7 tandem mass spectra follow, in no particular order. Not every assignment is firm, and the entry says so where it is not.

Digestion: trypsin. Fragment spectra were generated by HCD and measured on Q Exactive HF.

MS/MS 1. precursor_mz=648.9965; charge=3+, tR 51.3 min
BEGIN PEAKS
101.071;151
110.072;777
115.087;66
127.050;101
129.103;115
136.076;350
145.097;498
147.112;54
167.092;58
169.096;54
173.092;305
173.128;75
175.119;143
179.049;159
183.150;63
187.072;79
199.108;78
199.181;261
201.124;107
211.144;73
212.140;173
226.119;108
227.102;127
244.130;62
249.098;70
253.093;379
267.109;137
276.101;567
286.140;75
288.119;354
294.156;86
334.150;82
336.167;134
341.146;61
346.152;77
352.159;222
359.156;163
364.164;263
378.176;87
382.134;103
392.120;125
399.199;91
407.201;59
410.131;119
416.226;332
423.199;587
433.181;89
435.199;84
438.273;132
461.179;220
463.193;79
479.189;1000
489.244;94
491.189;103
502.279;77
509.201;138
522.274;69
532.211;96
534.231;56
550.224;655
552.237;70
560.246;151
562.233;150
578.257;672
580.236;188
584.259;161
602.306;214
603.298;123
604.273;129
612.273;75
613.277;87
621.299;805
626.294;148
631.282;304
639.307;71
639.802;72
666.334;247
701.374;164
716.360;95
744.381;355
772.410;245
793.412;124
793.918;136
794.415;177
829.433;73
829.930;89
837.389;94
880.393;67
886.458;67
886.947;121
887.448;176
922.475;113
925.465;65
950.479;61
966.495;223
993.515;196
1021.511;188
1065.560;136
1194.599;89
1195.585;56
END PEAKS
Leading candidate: TADAVGVHEVH(cam)AVWPGSR
Assignment confidence: 0.90
Other candidates: n/a
PTMs: carbamidomethylation on H11
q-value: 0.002
Explained peaks:
110.072: immonium H
145.097: a(2)
173.092: b(2)
175.119: y(1)
286.140: DAV internal
288.119: b(3)
294.156: GVH internal
341.146: b(4)-H2O
359.156: b(4)
399.199: y(4)-NH3
416.226: y(4)
423.199: EVH(cam) internal
602.306: y(5)
666.334: y(11)²⁺
701.374: y(6)
744.381: y(13)²⁺
772.410: y(7)
793.918: y(14)²⁺
794.415: y(14)²⁺ 13C
829.433: y(15)²⁺
829.930: y(15)²⁺ 13C
886.947: y(16)²⁺
887.448: y(16)²⁺ 13C
966.495: y(8)
1065.560: y(9)
1194.599: y(10)

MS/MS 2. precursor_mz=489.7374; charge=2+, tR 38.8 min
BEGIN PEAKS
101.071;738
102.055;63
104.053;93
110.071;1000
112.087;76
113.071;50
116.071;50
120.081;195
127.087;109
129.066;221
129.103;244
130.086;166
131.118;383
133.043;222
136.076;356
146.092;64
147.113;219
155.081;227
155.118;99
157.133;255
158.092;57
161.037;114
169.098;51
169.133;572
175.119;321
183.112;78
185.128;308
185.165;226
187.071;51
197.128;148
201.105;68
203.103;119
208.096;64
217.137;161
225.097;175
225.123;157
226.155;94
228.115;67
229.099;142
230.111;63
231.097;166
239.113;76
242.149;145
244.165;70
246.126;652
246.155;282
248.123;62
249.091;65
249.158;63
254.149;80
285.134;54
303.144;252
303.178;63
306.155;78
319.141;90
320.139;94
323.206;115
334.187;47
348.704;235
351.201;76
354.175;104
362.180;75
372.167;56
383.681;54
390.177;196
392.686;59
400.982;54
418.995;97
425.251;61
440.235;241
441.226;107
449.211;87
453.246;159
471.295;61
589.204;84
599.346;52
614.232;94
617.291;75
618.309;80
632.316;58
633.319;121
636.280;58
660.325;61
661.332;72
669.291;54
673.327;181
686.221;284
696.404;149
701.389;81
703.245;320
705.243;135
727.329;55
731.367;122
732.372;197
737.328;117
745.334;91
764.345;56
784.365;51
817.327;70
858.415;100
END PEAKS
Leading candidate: Q(-nh3)LHSYGYK
Assignment confidence: 0.30
Other candidates: n/a
Explained peaks:
110.071: immonium H
129.103: y(1)-H2O
130.086: y(1)-NH3
136.076: immonium Y
147.113: y(1)
197.128: a(2)
208.096: b(2)-NH3
225.123: b(2)
334.187: a(3)
362.180: b(3)
449.211: b(4)
617.291: y(5)
669.291: b(6)
737.328: y(6)-NH3

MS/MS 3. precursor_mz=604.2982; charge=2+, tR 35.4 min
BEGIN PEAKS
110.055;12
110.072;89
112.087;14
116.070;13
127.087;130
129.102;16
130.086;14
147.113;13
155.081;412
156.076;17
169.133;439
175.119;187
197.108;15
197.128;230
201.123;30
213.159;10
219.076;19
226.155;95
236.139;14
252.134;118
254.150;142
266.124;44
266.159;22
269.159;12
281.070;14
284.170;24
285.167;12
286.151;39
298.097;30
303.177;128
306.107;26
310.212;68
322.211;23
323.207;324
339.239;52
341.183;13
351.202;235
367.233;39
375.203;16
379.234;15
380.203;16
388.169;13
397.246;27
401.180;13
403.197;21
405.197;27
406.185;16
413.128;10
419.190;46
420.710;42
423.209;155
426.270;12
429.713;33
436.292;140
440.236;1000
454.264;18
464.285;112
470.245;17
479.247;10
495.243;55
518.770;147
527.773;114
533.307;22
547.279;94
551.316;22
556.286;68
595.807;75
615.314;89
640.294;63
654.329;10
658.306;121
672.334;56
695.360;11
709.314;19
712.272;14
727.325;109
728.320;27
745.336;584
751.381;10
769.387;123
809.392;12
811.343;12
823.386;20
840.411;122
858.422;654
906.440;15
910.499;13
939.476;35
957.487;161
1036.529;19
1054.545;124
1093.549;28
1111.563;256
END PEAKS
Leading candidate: C(cam)HDAVEVLHK
Assignment confidence: 0.45
Other candidates: n/a
Explained peaks:
110.072: immonium H
129.102: y(1)-H2O
130.086: y(1)-NH3
147.113: y(1)
266.159: y(2)-H2O
284.170: y(2)
298.097: b(2)
413.128: b(3)
712.272: b(6)
811.343: b(7)
910.499: y(8)

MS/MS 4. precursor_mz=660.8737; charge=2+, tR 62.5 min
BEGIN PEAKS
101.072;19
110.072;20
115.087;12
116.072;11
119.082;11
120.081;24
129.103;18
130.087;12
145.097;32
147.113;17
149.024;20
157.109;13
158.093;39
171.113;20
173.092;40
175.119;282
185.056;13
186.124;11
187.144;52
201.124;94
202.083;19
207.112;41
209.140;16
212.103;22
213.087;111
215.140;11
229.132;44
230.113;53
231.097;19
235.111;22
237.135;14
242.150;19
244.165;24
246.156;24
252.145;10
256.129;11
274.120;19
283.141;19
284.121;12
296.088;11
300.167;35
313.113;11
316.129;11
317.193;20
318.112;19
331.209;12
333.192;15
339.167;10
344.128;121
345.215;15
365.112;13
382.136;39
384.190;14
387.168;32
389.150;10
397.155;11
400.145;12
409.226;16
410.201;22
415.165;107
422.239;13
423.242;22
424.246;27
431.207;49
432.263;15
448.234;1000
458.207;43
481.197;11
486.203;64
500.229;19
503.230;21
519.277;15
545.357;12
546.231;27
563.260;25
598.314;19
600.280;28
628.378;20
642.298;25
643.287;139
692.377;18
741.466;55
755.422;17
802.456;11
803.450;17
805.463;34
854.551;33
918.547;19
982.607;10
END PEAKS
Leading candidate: TATQIIM(ox)LTGVR selected as M+1
Assignment confidence: 0.90
Other candidates: n/a
PTMs: oxidation on M7
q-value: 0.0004
Explained peaks:
101.072: immonium Q
145.097: a(2)
157.109: y(1)-H2O
158.093: y(1)-NH3
173.092: b(2)
175.119: y(1)
256.129: b(3)-H2O
331.209: y(3)
384.190: b(4)-H2O
628.378: y(6)-CH4SO
692.377: y(6)
741.466: y(7)-CH4SO
805.463: y(7)
854.551: y(8)-CH4SO
918.547: y(8)
982.607: y(9)-CH4SO

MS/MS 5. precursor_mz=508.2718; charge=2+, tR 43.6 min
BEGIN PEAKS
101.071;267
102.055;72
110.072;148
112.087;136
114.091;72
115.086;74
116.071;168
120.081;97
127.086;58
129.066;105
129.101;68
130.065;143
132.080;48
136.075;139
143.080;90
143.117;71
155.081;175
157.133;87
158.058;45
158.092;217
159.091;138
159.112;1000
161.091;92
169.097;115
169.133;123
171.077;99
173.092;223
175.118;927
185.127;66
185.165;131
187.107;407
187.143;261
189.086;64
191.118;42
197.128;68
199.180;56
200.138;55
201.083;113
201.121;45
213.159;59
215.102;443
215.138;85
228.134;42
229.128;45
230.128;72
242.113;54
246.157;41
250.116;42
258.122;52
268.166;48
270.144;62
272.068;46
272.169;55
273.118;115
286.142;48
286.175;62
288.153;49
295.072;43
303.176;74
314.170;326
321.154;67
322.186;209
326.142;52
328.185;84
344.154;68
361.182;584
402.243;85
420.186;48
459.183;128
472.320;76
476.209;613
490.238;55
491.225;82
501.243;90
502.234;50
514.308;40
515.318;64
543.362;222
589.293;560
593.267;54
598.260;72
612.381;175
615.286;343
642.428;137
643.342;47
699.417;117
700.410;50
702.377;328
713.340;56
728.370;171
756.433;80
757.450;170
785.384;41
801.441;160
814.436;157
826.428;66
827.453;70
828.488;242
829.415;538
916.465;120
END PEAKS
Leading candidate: VDVLIN(deam)GER
Assignment confidence: 0.99
Other candidates: n/a
PTMs: deamidation on N6
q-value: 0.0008
Explained peaks:
102.055: immonium E
112.087: immonium R-NH3
158.092: y(1)-NH3
175.118: y(1)
187.107: a(2)
215.102: b(2)
286.142: y(5)-H2O²⁺
286.175: a(3)
314.170: b(3)
328.185: DVL internal
344.154: y(3)-NH3
361.182: y(3)
459.183: y(4)-NH3
476.209: y(4)
589.293: y(5)
702.377: y(6)
801.441: y(7)
916.465: y(8)

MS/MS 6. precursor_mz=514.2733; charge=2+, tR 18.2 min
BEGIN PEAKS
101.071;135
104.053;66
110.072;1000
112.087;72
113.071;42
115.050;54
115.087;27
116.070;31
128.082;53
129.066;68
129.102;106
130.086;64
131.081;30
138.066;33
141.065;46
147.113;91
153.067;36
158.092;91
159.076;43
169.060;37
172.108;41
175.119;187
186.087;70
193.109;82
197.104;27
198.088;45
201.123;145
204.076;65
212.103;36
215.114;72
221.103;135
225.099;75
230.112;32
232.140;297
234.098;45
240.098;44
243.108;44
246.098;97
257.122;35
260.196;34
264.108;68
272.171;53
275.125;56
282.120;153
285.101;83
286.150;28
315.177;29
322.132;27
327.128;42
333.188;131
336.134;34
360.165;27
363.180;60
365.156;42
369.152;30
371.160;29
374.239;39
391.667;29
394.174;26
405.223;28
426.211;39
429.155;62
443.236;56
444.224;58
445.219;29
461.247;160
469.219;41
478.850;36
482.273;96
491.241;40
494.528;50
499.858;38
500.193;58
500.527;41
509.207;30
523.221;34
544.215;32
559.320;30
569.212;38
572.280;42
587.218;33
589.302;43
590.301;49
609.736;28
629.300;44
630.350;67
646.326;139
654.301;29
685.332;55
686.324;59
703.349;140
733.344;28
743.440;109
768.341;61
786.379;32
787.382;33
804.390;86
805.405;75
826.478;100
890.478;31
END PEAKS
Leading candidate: HM(ox)LAGQNLK
Assignment confidence: 0.85
Other candidates: n/a
PTMs: oxidation on M2
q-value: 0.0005
Explained peaks:
101.071: immonium Q
104.053: immonium M
110.072: immonium H
129.102: y(1)-H2O
130.086: y(1)-NH3
147.113: y(1)
221.103: b(2)-CH4SO
257.122: AGQ internal
260.196: y(2)
285.101: b(2)
374.239: y(3)
405.223: b(4)-CH4SO
469.219: b(4)
482.273: parent-CH4SO²⁺
559.320: y(5)
590.301: b(6)-CH4SO
630.350: y(6)
654.301: b(6)
743.440: y(7)
768.341: b(7)
826.478: y(8)-CH4SO
890.478: y(8)

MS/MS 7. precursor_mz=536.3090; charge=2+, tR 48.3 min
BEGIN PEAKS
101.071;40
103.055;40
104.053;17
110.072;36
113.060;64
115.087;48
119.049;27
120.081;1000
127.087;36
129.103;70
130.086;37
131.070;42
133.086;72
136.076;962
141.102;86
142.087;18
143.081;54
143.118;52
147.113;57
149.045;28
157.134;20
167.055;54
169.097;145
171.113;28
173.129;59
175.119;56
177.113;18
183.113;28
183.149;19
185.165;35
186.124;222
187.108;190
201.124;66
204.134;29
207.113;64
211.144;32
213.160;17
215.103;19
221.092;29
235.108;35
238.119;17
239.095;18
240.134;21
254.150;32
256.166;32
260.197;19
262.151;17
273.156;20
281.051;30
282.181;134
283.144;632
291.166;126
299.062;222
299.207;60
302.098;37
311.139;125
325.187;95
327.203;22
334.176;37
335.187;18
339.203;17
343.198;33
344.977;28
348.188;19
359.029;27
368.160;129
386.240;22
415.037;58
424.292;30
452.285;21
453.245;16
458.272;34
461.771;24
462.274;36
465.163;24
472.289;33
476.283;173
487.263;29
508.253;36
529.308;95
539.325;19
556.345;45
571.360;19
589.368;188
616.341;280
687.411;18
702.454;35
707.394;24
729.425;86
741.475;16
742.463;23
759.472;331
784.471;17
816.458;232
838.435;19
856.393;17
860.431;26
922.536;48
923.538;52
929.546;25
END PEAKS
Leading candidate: AAISISGPISR
Assignment confidence: 0.90
Other candidates: n/a
PTMs: none
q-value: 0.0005
Explained peaks:
115.087: a(2)
143.081: b(2)
175.119: y(1)
256.166: b(3)
262.151: y(2)
325.187: b(4)-H2O
343.198: b(4)
472.289: y(4)
529.308: y(5)
616.341: y(6)
729.425: y(7)
816.458: y(8)
929.546: y(9)